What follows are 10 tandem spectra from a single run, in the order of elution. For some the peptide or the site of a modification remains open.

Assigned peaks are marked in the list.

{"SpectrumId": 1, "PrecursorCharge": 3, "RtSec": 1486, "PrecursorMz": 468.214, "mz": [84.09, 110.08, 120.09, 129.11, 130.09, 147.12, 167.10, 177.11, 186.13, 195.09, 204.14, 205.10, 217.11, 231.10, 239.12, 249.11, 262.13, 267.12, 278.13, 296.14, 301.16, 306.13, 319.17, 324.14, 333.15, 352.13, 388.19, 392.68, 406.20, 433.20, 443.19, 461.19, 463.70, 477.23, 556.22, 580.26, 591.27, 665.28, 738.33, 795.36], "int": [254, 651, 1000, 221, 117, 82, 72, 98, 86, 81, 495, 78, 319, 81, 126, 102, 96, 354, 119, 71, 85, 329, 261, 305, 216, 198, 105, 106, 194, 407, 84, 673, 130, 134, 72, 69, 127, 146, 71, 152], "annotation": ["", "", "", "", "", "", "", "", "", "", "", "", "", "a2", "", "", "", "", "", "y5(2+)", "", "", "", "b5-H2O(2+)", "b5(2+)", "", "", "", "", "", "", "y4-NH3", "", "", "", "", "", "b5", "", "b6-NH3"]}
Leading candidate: EERSYFLSDEK (tentative, 60%)

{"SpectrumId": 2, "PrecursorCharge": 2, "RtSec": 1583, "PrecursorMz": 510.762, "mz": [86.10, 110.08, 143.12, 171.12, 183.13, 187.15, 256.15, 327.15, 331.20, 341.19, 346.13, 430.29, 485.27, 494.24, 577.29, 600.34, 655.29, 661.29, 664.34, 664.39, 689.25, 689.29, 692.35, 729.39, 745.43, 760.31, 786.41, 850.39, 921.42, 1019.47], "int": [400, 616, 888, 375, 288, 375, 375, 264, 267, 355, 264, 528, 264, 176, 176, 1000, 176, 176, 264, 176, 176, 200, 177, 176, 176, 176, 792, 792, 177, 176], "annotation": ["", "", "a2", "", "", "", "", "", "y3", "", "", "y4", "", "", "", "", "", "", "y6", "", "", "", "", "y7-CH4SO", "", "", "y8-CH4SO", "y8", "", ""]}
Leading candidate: GLGESM(ox)VVGR (fairly confident, 90%)
Share of listed intensity explained: 36% | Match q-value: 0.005

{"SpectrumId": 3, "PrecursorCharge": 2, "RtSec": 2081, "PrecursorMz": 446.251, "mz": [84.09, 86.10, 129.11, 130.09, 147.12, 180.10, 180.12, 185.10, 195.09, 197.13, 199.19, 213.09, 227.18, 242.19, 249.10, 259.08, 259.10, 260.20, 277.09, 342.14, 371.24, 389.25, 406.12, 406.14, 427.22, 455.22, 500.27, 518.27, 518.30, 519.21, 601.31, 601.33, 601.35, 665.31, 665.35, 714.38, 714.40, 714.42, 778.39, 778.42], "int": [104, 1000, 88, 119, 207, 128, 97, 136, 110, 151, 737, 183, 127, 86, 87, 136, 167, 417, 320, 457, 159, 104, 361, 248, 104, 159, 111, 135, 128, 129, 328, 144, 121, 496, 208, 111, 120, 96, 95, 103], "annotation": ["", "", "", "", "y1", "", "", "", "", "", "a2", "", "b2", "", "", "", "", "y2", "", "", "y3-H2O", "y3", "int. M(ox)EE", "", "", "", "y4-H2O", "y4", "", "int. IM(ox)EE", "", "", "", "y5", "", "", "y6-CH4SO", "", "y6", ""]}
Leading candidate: LIM(ox)EEIK (confident, 99%)
Share of listed intensity explained: 38% | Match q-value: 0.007

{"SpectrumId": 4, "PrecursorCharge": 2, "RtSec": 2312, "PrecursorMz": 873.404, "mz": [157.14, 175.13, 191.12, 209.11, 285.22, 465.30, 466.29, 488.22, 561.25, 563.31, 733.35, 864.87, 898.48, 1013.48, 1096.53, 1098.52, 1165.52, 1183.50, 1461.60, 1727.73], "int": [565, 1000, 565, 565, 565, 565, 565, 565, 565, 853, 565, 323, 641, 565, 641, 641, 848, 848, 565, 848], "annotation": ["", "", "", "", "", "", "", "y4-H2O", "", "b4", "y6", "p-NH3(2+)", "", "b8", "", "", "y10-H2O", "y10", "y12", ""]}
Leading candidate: RKYDEAYSLNSEDR (tentative, 60%)

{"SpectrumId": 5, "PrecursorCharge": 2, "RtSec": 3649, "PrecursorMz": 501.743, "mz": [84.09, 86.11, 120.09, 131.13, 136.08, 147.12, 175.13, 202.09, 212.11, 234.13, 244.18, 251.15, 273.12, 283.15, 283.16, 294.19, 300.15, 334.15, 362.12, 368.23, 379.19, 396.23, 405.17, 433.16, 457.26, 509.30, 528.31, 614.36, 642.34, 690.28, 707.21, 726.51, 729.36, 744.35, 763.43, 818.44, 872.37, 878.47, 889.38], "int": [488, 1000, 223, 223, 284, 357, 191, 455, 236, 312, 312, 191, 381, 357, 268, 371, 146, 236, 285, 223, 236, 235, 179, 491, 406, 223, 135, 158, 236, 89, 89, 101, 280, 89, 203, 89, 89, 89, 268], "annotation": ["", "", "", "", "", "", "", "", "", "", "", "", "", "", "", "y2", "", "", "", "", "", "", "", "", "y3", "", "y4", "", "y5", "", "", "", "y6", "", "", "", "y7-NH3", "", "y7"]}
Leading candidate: IC(cam)SNAYFK (confident, 99%)
Share of listed intensity explained: 17% | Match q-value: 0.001

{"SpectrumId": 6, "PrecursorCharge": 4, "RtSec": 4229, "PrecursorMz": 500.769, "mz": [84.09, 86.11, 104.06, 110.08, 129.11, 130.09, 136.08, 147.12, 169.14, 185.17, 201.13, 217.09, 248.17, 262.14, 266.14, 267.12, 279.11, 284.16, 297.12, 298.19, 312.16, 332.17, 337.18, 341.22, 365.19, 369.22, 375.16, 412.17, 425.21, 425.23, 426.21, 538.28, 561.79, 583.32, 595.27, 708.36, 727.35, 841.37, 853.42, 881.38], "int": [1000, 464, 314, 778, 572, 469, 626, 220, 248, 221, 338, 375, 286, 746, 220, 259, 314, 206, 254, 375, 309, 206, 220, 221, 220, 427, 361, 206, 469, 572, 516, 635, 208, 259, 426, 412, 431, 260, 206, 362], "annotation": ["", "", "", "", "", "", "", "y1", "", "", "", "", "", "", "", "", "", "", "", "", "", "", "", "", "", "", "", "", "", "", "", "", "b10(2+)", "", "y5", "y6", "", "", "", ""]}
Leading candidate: KIVAYHESGHAVISEMTK (tentative, 60%)

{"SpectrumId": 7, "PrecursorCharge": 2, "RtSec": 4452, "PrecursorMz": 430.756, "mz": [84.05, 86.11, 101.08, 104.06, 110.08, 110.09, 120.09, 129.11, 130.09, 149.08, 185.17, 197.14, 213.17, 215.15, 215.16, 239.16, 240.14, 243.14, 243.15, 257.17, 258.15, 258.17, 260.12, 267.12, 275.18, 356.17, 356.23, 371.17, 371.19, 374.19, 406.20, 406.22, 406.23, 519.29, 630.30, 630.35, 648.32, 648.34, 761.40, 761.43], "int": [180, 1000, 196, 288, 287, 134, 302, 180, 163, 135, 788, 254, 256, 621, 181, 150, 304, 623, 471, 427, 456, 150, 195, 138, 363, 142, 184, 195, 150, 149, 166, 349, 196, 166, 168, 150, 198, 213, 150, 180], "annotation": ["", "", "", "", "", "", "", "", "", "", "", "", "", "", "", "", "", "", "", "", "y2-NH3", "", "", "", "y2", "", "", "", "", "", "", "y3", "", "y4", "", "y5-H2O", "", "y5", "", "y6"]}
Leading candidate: VLEIMQK (confident, 99%)
Share of listed intensity explained: 17% | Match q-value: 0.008

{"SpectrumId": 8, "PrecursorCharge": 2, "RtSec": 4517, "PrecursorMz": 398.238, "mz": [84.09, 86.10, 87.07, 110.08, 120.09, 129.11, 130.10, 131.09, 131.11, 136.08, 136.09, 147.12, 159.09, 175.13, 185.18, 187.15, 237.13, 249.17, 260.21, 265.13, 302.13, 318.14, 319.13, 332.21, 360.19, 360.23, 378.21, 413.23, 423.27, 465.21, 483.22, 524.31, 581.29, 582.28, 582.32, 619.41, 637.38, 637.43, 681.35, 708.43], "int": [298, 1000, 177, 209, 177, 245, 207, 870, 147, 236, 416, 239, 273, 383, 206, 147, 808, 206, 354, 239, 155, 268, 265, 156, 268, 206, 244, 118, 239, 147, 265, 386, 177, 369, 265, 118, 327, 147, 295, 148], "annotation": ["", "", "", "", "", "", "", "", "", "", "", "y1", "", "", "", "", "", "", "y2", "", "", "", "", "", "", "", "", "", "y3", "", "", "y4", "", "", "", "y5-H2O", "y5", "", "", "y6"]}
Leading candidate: SALTYLK (fairly confident, 90%)
Share of listed intensity explained: 16% | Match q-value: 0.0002

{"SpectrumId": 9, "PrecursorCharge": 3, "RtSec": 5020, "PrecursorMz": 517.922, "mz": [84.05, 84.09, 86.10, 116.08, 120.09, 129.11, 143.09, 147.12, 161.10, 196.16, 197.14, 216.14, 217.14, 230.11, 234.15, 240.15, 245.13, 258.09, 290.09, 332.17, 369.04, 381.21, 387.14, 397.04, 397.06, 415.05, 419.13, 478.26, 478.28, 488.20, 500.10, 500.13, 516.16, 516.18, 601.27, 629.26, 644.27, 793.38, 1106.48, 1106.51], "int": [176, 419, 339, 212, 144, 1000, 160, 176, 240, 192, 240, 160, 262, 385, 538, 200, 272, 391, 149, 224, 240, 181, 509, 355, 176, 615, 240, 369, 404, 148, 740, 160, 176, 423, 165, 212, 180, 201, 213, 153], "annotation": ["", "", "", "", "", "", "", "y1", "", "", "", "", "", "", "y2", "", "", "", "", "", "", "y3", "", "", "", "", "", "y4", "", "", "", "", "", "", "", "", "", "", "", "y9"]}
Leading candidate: TSEKPC(cam)EEIPFSK (fairly confident, 90%)
Share of listed intensity explained: 12% | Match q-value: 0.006

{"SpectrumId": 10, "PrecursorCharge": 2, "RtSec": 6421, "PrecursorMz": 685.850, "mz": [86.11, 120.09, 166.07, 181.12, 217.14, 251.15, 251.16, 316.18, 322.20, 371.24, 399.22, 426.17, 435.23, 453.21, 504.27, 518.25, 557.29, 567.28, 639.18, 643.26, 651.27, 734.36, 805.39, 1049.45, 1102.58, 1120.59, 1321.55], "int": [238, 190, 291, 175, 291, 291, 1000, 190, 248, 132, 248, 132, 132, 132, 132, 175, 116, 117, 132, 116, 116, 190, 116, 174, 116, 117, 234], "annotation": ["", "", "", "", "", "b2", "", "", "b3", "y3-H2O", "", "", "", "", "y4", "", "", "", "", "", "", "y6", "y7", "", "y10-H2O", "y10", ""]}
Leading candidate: LHAPFATEDEIK (fairly confident, 90%)
Share of listed intensity explained: 24% | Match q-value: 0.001

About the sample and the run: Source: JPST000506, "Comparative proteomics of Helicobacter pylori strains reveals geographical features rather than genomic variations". Sample details: organism: Helicobacter pylori. For digestion, trypsin was used.